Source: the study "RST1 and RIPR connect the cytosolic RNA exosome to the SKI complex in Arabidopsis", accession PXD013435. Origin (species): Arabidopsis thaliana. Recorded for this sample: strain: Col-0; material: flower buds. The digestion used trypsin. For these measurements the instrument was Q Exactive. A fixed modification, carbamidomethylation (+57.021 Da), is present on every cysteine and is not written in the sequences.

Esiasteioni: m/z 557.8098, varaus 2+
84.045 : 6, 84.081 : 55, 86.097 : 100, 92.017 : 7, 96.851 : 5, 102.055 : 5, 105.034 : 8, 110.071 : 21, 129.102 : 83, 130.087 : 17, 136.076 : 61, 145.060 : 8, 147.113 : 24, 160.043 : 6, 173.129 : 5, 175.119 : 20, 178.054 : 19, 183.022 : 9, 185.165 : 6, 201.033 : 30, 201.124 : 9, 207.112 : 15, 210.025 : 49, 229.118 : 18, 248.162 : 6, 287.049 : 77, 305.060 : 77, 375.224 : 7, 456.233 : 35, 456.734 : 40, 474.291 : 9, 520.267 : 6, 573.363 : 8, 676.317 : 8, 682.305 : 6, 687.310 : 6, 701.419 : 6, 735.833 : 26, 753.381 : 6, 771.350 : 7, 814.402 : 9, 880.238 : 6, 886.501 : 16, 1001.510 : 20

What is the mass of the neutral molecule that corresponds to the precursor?
1113.605 Da, where the mass equals 2 times (m/z − 1.00728).

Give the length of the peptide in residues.
It has 10 residues.

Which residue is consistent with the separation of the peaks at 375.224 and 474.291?
For a gap of 99.067, the match is valine (V), with residue mass 99.068.

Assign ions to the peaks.
147.113 y1
375.224 y3
474.291 y4
573.363 y5
701.419 y6
886.501 y8
229.118 b2
129.102 y1-18
130.087 y1-17
201.124 a2
84.045 Imm-E-18
84.081 Imm-K-17
86.097 Imm-L/I
102.055 Imm-E

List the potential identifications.
IDGQQVVVEK
How sure: 99%

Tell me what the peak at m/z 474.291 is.
m/z 474.291, ion y4, the last 4 residues (VVEK), charge 1+.

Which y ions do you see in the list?
y1, y3, y4, y5, y6 and y8.

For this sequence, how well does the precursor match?
Using the theoretical m/z of 557.8088, one obtains an error of +1.8 ppm.

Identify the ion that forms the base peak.
Peak at m/z 86.097, assigned Imm-L/I: the immonium ion of leucine or isoleucine.